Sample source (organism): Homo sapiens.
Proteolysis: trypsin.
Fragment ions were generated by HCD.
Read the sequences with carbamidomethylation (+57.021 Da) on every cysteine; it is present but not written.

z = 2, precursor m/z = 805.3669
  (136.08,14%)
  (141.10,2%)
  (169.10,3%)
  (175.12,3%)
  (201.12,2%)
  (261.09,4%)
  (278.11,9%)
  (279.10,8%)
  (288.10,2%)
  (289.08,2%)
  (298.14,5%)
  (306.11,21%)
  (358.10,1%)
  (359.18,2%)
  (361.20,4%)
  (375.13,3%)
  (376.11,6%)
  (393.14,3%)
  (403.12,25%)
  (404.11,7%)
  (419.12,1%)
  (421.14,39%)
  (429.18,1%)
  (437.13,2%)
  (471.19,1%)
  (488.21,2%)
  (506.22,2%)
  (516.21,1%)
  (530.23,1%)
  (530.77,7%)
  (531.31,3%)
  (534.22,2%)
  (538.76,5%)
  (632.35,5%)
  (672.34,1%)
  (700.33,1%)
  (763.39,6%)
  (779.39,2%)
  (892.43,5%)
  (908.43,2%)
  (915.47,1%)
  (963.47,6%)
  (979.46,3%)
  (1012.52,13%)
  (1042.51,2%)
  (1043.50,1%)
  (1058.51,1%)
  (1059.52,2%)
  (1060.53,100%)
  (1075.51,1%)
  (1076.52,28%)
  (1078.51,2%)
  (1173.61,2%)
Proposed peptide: [Carbamyl]-N[Deamidated]YDIPAEMTGLWR - firm
Modifications: carbamylation on the N-terminus and deamidation on N1 | Molecular formula: C71H104N18O23S | Monoisotopic mass: 1608.7242 Da | Mass error: -3.1 ppm | Taxon: Homo sapiens | Order taken from the database: N1-D3, T9-L11
Peak assignments: 136.08 -> imm(Y), 141.10 -> int PA-CO, 169.10 -> int PA, 175.12 -> y1+, 279.10 -> int YD, 298.14 -> int PAE, 361.20 -> y2+, 419.12 -> b3-H2O+, 429.18 -> int PAEM, 437.13 -> b3+, 530.23 -> int PAEMT, 530.77 -> y9++, 632.35 -> y5+, 763.39 -> y6+, 892.43 -> y7+, 963.47 -> y8+, 1042.51 -> y9-H2O+, 1043.50 -> y9-NH3+, 1060.53 -> y9+, 1173.61 -> y10+